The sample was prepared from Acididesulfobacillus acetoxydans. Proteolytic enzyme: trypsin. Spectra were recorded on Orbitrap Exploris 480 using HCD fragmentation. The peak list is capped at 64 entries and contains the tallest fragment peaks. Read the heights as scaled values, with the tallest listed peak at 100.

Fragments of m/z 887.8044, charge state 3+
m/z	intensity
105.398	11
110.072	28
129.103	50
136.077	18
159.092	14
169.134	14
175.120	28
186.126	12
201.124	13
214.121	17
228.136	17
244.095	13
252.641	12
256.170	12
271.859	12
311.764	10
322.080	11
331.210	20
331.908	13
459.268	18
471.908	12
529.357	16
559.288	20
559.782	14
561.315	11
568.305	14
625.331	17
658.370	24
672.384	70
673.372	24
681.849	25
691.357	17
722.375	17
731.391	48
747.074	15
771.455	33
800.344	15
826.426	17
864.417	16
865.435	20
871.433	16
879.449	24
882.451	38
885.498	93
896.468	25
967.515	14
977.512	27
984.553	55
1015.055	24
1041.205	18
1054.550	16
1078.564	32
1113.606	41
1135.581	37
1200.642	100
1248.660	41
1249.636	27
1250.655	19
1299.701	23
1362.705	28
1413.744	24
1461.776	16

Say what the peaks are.
y(11) at 1200.64, y(8) at 885.50, y(6) at 672.38, y(9) at 984.55, b(13)²⁺ at 731.39, y(10) at 1113.61, b(11) at 1248.66, b(10) at 1135.58, y(7) at 771.46, b(9) at 1078.56, b(12) at 1362.71, y(1) at 175.12, b(8) at 977.51, b(12)²⁺ at 681.85, y(13) at 1413.74, y(12) at 1299.70, y(3) at 331.21, b(10)-H2O²⁺ at 559.29, Imm-Y at 136.08, y(4) at 459.27, internal NV at 214.12, b(13)-H2O²⁺ at 722.38, internal NL at 228.14, b(7) at 864.42, b(13) at 1461.78, b(10)-NH3²⁺ at 559.78, internal EN at 244.10, internal NV-CO at 186.13

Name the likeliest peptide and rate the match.
VRYTTENLTGLNVSEVNVNVQGVR
Confidence: 99%
Close rivals: -

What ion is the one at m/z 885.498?
The ion observed at m/z 885.498 is y(8). It represents the last 8 residues (NVNVQGVR), charge 1+.

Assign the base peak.
The ion y(11) accounts for m/z 1200.642: the last 11 residues (SEVNVNVQGVR), charge 1+.